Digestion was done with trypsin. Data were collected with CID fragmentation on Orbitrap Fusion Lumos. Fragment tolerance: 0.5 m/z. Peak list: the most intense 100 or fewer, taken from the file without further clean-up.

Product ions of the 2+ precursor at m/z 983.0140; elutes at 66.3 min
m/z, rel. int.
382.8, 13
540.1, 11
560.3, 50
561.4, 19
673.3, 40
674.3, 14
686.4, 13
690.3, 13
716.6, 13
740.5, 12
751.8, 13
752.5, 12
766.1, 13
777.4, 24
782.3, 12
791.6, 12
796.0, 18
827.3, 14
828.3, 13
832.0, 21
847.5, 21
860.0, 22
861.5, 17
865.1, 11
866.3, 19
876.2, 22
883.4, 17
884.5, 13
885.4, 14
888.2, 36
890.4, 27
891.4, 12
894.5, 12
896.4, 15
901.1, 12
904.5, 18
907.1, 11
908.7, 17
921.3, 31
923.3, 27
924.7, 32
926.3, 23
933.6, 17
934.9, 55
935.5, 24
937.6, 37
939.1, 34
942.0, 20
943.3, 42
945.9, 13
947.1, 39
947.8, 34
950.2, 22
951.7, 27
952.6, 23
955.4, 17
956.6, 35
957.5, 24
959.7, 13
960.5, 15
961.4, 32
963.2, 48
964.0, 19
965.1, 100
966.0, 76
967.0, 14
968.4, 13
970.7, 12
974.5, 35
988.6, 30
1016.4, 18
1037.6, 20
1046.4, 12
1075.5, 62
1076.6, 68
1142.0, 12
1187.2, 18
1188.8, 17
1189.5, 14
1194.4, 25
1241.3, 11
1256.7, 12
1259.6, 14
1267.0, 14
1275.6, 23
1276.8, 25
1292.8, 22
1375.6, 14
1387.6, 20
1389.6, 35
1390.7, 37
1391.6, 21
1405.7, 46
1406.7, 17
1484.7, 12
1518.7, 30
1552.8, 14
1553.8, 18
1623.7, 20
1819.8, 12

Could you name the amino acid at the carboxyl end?
That is lysine (K).

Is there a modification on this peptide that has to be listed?
None to report.

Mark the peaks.
560.3 -> y_5; 988.6 -> y_9; 1075.5 -> y_10; 1275.6 -> y_12; 1389.6 -> y_13; 1552.8 -> y_14; 1623.7 -> y_15; 690.3 -> b_6; 777.4 -> b_7; 890.4 -> b_8; 1405.7 -> b_13; 1518.7 -> b_14; 883.4 -> y_8-H2O; 1387.6 -> b_13-H2O; 673.3 -> y_6 or b_6-NH3; 561.4 -> y_5 isotope; 891.4 -> b_8 isotope; 1390.7 -> y_13 isotope; 1406.7 -> b_13 isotope

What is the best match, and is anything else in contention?
IIDAYNSLSSEVILENGK
ID confidence: 99%

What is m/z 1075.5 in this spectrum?
Peak m/z 1075.5 -> y_10: the last 10 residues (SSEVILENGK), charge 1+.

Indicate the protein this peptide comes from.
Integrin beta-1 (ITGB1, P05556, Homo sapiens), residues 371 to 388.